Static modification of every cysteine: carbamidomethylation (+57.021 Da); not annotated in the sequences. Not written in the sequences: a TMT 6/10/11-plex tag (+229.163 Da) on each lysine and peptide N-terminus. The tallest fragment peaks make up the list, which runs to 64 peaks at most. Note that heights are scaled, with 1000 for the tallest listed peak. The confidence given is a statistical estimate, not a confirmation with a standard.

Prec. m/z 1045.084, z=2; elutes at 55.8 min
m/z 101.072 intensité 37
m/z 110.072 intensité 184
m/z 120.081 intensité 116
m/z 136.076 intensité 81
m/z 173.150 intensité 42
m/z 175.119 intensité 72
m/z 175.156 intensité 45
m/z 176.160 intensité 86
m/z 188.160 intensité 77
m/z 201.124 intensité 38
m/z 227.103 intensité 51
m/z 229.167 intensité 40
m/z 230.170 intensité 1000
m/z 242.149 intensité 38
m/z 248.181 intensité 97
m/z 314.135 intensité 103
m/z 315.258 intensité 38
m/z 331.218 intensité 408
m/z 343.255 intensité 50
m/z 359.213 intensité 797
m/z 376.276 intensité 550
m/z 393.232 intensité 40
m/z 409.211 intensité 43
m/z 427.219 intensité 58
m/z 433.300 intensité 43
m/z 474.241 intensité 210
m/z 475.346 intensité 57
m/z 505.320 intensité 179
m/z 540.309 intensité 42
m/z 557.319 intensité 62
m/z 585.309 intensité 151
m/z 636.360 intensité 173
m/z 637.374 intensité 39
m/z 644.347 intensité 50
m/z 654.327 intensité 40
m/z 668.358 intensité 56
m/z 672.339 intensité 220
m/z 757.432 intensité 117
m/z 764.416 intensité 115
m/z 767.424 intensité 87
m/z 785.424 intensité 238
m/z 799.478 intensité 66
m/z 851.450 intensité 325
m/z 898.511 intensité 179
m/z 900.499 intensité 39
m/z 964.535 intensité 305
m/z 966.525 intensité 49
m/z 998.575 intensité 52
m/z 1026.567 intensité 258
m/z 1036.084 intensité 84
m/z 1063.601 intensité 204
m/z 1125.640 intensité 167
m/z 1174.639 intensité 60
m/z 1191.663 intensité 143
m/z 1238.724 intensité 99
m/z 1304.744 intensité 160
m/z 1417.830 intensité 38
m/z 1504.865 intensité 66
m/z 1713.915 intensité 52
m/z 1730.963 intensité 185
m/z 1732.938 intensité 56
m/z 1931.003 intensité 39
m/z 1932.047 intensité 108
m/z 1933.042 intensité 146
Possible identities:
* EPESILQVLSQMEK [very strong, 99%]
Modified residues: only the fixed ones
Formula: C86[13C]8H159N19[15N]2O29S
Calculated mass: 2088.1542 Da
Backbone bonds with an ion: 12 of 13
Protein's organism: Homo sapiens
Observed mass: 2088.153 Da
Order taken from the database: P2-E3
Peak identities: y1 = 376.276 | y2 = 505.320 | y3 = 636.360 | y4 = 764.416 | y5 = 851.450 | y6 = 964.535 | y7 = 1063.601 | y8 = 1191.663 | y9 = 1304.744 | y10 = 1417.830 | y11 = 1504.865 | y13 = 1730.963 | b1 = 359.213 | b3 = 585.309 | b4 = 672.339 | b5 = 785.424 | b6 = 898.511 | b7 = 1026.567 | b8 = 1125.640 | b9 = 1238.724 | b13 = 1713.915 | y8-NH3 = 1174.639 | b4-H2O = 654.327 | b5-H2O = 767.424 | a1 = 331.218 | a3 = 557.319 | a4 = 644.347 | a5 = 757.432 | a7 = 998.575 | parent-H2O²⁺ = 1036.084 | internal SI = 201.124 | internal PE = 227.103 | internal LQ = 242.149 | internal PES = 314.135 | internal PESI = 427.219 | internal PESILQ = 668.358 | imm. Q = 101.072 | cleaved tag = 230.170

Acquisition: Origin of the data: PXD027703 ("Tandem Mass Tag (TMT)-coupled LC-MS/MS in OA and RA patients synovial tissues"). The origin of the sample is Homo sapiens. The sample: run type: fraction series; material: synovial tissue; mixed groups: rheumatoid arthritis pools and osteoarthritis pools; extract: high pH reversed-phase peptide fraction. Digestion was done with trypsin. The fragmentation method was HCD, and the measurements were made on Q Exactive.